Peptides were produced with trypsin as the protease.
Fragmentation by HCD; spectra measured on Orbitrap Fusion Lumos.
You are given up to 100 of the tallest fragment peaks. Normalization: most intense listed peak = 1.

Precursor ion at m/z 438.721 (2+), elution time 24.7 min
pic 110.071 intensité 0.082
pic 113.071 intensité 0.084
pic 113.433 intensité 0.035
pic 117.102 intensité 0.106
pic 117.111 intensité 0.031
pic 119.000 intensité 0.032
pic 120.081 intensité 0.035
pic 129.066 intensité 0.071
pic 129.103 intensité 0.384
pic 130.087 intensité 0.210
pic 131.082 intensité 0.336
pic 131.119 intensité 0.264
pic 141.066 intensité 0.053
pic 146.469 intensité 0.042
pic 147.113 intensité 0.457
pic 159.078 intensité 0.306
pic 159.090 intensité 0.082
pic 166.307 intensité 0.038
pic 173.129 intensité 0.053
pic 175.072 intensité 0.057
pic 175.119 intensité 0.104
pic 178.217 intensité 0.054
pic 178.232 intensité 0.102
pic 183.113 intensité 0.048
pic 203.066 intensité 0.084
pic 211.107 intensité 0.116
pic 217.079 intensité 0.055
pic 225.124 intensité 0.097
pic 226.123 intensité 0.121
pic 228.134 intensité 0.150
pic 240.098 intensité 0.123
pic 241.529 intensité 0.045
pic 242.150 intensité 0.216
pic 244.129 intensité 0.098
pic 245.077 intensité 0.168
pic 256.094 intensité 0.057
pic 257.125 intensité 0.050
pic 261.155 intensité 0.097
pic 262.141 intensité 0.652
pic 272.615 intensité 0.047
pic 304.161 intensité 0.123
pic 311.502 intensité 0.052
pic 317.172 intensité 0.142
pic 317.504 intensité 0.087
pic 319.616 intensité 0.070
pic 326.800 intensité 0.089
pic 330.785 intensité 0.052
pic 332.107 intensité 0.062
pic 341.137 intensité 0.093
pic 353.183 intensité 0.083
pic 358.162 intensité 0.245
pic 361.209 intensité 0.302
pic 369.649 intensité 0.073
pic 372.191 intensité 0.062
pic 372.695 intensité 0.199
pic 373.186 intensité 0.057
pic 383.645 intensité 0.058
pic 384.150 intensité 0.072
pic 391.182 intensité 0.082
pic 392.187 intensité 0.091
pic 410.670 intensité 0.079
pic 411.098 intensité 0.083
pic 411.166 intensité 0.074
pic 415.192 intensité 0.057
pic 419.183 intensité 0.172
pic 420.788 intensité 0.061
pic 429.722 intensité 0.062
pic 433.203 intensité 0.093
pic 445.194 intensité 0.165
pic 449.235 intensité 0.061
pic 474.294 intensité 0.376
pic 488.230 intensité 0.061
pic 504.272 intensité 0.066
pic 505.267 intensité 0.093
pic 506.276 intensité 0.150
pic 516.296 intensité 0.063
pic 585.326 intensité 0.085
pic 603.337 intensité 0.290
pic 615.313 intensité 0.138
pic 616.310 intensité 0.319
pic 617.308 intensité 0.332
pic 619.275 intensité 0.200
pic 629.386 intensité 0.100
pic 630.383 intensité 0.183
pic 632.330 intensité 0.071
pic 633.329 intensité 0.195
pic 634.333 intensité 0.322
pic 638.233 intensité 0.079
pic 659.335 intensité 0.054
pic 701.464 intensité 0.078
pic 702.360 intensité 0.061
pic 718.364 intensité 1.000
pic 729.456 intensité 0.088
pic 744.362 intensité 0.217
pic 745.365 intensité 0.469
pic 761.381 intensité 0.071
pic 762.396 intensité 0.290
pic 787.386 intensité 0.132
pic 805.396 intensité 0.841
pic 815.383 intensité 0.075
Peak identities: 147.113 (y1), 262.141 (y2), 361.209 (y3), 474.294 (y4), 603.337 (y5), 718.364 (y6), 805.396 (y7), 159.078 (b2), 129.103 (y1-H2O), 130.087 (y1-NH3), 244.129 (y2-H2O), 585.326 (y5-H2O), 787.386 (y7-H2O), 141.066 (b2-H2O), 256.094 (b3-H2O), 131.082 (a2), 332.107 (internal SDE), 358.162 (internal DEL), 445.194 (internal SDEL)
Hits: {"ASDELVDK": "confident"}
PTMs: none; Bonds covered: 7 of 7; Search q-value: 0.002